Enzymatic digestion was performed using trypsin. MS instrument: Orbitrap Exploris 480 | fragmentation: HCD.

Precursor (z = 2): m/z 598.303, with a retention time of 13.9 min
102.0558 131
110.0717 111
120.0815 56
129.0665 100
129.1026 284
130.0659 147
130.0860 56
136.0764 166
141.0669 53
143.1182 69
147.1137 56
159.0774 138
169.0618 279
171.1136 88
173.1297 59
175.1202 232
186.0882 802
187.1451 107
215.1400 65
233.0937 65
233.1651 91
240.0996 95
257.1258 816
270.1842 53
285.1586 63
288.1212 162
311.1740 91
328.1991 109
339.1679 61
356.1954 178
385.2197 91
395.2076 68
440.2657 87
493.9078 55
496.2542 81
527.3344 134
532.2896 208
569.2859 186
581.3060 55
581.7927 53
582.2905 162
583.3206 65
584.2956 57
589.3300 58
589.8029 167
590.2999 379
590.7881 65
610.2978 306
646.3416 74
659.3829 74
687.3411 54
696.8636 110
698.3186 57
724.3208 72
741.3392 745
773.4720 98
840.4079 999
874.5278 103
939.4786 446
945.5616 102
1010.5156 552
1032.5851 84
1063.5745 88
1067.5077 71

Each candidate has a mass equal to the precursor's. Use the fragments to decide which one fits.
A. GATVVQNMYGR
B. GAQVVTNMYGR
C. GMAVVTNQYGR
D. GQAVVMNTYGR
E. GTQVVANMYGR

Option D, GQAVVMNTYGR. Matched b and y ion counts: 3 for A, 8 for B, 2 for C, 11 for D and 3 for E.

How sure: 99%
Assigned peaks:
* 175.1202 = y1 +R
* 395.2076 = y3 +YG
* 496.2542 = y4 +T
* 610.2978 = y5 +N
* 741.3392 = y6 +M
* 840.4079 = y7 +V
* 939.4786 = y8 +V
* 1010.5156 = y9 +A
* 186.0882 = b2 +GQ
* 257.1258 = b3 +A
* 356.1954 = b4 +V
* 169.0618 = b2-NH3
* 240.0996 = b3-NH3
* 339.1679 = b4-NH3
* 328.1991 = a4
* 143.1182 = int(AV-CO)
* 171.1136 = int(AV)
* 270.1842 = int(AVV)
* 136.0764 = Imm-Y